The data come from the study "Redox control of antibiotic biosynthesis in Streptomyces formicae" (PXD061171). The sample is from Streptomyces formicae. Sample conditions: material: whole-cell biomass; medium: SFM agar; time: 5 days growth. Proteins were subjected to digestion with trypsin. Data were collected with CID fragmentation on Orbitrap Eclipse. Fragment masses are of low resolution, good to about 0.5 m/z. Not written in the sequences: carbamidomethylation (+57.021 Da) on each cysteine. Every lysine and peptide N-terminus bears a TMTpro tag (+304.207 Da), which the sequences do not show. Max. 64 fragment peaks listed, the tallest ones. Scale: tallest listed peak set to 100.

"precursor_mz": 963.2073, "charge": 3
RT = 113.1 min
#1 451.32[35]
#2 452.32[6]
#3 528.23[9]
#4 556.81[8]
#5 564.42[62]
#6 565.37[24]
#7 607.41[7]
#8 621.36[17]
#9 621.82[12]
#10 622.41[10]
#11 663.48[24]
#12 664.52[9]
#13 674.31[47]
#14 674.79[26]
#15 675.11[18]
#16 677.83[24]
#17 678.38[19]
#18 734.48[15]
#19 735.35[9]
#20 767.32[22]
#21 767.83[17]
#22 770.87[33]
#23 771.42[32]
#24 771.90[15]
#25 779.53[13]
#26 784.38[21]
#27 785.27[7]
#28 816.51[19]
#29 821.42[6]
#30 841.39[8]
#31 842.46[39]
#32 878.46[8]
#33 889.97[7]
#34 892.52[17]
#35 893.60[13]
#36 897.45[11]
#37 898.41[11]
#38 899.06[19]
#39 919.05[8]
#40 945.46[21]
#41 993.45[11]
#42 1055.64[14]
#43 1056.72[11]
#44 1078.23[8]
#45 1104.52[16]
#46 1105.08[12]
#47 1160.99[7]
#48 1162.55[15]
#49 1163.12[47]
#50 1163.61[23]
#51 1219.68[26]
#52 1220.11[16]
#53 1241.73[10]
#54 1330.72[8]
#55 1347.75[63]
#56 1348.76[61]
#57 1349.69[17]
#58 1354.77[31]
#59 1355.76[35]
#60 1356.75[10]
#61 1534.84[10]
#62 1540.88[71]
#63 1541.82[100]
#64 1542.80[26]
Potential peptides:
1) FLTLLYGELWPQEDGSAVLK - 0.99
Mods: only the fixed ones; Error: -1.0 ppm; Bond coverage: 14 of 19; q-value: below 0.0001; Protein match: Regulatory protein (KY5_5875c, A0A291QHH1); Location: 735-754; Taxon: Streptomyces formicae
Explained peaks: 451.32 y1; 452.32 b1; 564.42 y2; 663.48 y3; 664.52 y3 13C; 674.31 y10^2; 734.48 y4; 767.32 y11^2; 770.87 b10^2; 779.53 b4; 821.42 y5; 878.46 y6; 892.52 b5; 993.45 y7; 1055.64 b6; 1056.72 b6 13C; 1162.55 b18^2 or y18^2; 1241.73 b8; 1330.72 y10-NH3; 1347.75 y10; 1348.76 y10 13C; 1354.77 b9; 1540.88 b10